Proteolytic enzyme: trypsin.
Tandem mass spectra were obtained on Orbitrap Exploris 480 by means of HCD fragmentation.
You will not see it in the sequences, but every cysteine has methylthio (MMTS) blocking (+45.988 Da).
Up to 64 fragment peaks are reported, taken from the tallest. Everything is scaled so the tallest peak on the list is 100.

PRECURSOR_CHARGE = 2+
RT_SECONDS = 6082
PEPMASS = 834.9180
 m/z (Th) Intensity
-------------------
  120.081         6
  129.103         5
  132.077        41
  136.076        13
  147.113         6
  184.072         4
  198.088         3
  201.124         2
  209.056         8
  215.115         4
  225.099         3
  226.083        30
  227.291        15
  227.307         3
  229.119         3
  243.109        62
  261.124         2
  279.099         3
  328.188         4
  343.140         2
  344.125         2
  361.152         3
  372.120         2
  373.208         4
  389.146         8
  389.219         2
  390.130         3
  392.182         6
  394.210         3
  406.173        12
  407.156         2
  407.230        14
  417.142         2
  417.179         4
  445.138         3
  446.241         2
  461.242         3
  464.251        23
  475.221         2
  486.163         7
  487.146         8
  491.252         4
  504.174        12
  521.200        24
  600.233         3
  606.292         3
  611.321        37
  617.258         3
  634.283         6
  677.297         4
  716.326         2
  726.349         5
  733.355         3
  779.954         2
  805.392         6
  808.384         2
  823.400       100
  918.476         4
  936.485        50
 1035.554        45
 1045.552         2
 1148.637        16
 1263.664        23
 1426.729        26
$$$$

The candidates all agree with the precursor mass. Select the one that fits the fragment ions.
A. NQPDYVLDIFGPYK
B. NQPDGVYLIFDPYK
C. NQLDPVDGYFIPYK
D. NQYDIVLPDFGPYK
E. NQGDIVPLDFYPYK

Select D (NQYDIVLPDFGPYK).

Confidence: confident, 99%
What each peak is: 147.113 (y1), 407.230 (y3), 464.251 (y4), 611.321 (y5), 726.349 (y6), 823.400 (y7), 936.485 (y8), 1035.554 (y9), 1148.637 (y10), 1263.664 (y11), 1426.729 (y12), 243.109 (b2), 406.173 (b3), 521.200 (b4), 634.283 (b5), 733.355 (b6), 129.103 (y1-H2O), 389.219 (y3-H2O), 446.241 (y4-H2O), 805.392 (y7-H2O), 918.476 (y8-H2O), 225.099 (b2-H2O), 226.083 (b2-NH3), 389.146 (b3-NH3), 504.174 (b4-NH3), 617.258 (b5-NH3), 716.326 (b6-NH3), 215.115 (a2), 606.292 (a5), 201.124 (internal DI-CO), 229.119 (internal DI), 261.124 (internal PY), 279.099 (internal YD), 328.188 (internal DIV), 392.182 (internal YDI), 407.156 (internal QYD), 417.179 (internal PDFG), 491.252 (internal YDIV), 677.297 (internal PDFGPY), 120.081 (immonium F), 136.076 (immonium Y)